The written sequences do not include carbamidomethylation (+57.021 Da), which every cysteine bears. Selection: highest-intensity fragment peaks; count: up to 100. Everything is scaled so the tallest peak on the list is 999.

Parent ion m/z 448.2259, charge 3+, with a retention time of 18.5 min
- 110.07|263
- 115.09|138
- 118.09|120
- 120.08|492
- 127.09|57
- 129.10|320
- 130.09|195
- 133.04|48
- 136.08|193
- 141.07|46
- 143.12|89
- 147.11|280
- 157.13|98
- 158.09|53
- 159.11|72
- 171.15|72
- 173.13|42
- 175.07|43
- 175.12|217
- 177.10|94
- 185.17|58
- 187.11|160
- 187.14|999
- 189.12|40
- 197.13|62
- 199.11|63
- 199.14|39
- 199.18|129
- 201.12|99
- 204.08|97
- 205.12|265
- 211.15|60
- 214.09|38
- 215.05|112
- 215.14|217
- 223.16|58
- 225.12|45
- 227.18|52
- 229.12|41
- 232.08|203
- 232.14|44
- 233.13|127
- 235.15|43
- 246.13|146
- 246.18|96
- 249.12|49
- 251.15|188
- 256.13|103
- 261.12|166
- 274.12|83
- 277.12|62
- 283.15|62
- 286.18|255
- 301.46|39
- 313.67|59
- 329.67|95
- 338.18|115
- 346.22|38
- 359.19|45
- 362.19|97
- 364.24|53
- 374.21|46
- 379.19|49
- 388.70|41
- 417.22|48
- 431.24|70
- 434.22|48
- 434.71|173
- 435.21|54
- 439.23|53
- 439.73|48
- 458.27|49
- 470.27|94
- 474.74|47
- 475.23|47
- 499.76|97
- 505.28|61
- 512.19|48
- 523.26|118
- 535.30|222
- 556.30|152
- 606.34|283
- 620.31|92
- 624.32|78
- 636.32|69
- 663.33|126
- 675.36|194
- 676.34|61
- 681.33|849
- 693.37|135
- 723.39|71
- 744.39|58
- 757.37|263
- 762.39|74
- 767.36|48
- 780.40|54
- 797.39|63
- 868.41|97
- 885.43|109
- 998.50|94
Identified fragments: [(110.07, "imm. H"), (129.10, "y1-H2O+"), (130.09, "y1-NH3+"), (133.04, "imm. C(cam)"), (147.11, "y1+"), (173.13, "y3++"), (204.08, "a2+"), (232.08, "b2+"), (246.18, "y2+"), (379.19, "y6++"), (434.22, "y7-H2O++"), (434.71, "y7-NH3++"), (499.76, "y8++"), (505.28, "y4+"), (512.19, "int(HDCV)"), (556.30, "y9++"), (620.31, "y5+"), (636.32, "y10++"), (757.37, "y6+"), (868.41, "y7-NH3+"), (885.43, "y7+"), (998.50, "y8+")]
First choice: ACLLQHDCVVK
Confidence in the match: 0.99
Modified residues: only the fixed ones; Calculated monoisotopic mass: 1341.6533 Da; Share of listed intensity explained: 24%; Cleavages seen: 10 of 10; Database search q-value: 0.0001; Taxon: Danio rerio

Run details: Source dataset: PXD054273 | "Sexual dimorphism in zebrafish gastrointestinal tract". Organism: Danio rerio. Sample details: material: gastrointestinal tract. Protease used: trypsin. Instrument and fragmentation method: Q Exactive HF, HCD.